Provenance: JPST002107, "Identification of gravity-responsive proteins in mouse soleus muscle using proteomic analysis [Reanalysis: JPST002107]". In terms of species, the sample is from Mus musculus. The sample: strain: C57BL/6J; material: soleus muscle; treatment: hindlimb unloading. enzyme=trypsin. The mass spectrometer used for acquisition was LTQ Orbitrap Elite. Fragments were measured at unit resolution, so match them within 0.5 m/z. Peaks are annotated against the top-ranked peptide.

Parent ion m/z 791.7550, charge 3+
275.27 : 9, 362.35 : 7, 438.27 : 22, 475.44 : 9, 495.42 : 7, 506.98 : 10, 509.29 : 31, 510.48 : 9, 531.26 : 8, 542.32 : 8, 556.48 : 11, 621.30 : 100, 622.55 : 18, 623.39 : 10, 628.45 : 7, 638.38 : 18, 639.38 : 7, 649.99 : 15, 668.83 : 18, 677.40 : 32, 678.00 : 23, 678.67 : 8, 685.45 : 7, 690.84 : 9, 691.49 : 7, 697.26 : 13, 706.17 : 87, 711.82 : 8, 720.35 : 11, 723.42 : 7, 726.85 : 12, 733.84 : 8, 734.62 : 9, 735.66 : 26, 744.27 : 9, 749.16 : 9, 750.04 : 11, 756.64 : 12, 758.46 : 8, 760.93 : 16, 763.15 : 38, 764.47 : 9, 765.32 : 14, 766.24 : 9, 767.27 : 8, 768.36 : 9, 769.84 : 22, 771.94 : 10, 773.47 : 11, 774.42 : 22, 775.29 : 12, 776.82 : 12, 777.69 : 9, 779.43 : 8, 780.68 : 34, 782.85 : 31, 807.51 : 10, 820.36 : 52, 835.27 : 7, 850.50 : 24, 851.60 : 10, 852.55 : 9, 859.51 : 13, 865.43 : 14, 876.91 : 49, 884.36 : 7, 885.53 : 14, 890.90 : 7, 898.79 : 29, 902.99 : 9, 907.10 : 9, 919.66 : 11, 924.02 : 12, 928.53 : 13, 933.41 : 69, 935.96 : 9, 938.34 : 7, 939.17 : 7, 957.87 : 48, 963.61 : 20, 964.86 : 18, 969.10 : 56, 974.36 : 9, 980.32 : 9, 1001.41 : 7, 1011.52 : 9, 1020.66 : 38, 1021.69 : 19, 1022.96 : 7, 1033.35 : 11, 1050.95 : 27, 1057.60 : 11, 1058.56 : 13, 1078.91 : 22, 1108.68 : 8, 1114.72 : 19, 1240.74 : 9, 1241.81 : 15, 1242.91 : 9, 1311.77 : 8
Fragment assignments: 275.27 y3, 438.27 y4, 506.98 b9 2+, 509.29 y5, 510.48 y5 isotope, 531.26 b5, 556.48 b10 2+, 621.30 b11 2+, 628.45 b6, 677.40 b12 2+, 706.17 b13 2+, 820.36 b15 2+, 850.50 y8, 851.60 y8 isotope, 876.91 b16 2+, 884.36 b8, 933.41 b17 2+, 963.61 y9, 1020.66 y10, 1021.69 y10 isotope, 1057.60 y20 2+
Peptide call: (+57.02)-AMGVDPQQKVELGIDLLAYGAK
Reliability: weak
Could also be: AMGVD(+57.02)PQQKVELGIDLLAYGAK (very weak); AM(+57.02)GVDPQQKVELGIDLLAYGAK (very weak)
Neutral mass: 2372.243 Da